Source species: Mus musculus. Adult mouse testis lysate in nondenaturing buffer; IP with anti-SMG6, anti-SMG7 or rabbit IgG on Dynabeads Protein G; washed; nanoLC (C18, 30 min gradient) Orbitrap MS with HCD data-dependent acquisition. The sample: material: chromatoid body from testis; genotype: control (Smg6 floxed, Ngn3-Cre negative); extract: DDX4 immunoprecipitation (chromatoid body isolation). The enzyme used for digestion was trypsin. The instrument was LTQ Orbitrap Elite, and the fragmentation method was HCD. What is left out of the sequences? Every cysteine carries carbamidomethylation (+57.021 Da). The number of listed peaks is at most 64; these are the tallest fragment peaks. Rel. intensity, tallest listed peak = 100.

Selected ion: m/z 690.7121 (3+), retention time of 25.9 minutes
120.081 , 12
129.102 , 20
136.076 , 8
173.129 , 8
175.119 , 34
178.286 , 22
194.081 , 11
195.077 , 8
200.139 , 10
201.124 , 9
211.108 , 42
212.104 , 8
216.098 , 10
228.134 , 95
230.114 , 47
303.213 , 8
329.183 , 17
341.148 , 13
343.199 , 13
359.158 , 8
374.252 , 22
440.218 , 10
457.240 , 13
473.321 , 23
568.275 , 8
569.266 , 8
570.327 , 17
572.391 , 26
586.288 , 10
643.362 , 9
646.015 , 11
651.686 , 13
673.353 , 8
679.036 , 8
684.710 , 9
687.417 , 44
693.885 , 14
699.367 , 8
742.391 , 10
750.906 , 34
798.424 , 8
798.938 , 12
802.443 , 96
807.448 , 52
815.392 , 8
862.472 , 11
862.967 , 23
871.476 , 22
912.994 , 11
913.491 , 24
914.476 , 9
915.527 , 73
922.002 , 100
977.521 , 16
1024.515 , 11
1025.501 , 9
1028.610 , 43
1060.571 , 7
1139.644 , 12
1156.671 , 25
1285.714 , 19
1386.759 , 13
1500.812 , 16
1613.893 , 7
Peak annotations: 175.119 [y(1)] | 303.213 [y(2)] | 374.252 [y(3)] | 473.321 [y(4)] | 572.391 [y(5)] | 687.417 [y(6)] | 802.443 [y(7)] | 915.527 [y(8)] | 1028.610 [y(9)] | 1156.671 [y(10)] | 1285.714 [y(11)] | 643.362 [y(11)^2] | 1386.759 [y(12)] | 693.885 [y(12)^2] | 1500.812 [y(13)] | 750.906 [y(13)^2] | 1613.893 [y(14)] | 807.448 [y(14)^2] | 871.476 [y(15)^2] | 922.002 [y(16)^2] | 228.134 [b(2)] | 329.183 [b(3)] | 457.240 [b(4)] | 570.327 [b(5)] | 1139.644 [y(10)-NH3] | 742.391 [y(13)-NH3^2] | 798.938 [y(14)-NH3^2] | 862.472 [y(15)-H2O^2] | 862.967 [y(15)-NH3^2] | 912.994 [y(16)-H2O^2] | 913.491 [y(16)-NH3^2] | 977.521 [y(17)-NH3^2] | 211.108 [b(2)-NH3] | 440.218 [b(4)-NH3] | 1024.515 [b(9)-H2O] | 1025.501 [b(9)-NH3] | 200.139 [a(2)] | 684.710 [p-H2O^3] | 212.104 [QT-H2O internal] | 216.098 [NT internal] | 230.114 [QT internal] | 341.148 [TEQ-H2O internal] | 343.199 [TQL internal] | 359.158 [TEQ internal]
Plausible peptides:
  VQTQLNTEQLIDDVVAKR (99%)
Formula: C88H152N26O31
Mass error: +1.3 ppm
Share of listed intensity explained: 85%
Backbone bonds with an ion: 16 of 17
Source protein: UAP56-interacting factor (Fyttd1, Q91Z49)
Taxon: Mus musculus